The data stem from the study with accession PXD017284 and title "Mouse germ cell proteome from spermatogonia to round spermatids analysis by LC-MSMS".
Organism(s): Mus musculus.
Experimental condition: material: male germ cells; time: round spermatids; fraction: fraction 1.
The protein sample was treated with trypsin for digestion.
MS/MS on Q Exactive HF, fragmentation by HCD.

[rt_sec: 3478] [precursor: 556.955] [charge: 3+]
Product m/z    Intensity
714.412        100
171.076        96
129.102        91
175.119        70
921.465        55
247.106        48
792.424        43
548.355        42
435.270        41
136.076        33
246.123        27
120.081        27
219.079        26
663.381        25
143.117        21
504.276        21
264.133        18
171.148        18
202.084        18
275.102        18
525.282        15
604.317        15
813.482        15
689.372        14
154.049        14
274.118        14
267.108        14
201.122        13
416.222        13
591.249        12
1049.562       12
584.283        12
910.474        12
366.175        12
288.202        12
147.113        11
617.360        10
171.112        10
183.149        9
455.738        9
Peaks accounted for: 175.12 (y1), 288.20 (y2), 435.27 (y3), 548.36 (y4), 663.38 (y5), 792.42 (y6), 921.47 (y7), 1049.56 (y8), 525.28 (y8^2), 604.32 (y10^2), 689.37 (y12^2), 274.12 (b2-H2O), 275.10 (b2-NH3), 264.13 (a2), 143.12 (int GL-CO), 171.11 (int GL), 120.08 (immonium F), 136.08 (immonium Y)
Proposed peptide: QYGLGTKEEDIFIR [confident]
Intensity explained: 45% | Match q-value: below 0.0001 | Protein match: Peroxisomal membrane protein 11C (Pex11g, Q6P6M5) | Position in protein: 77-90 | Precursor neutral mass: 1667.843 Da | Residues the ladder does not order: Q1-Y2, G3-L4, G5-T6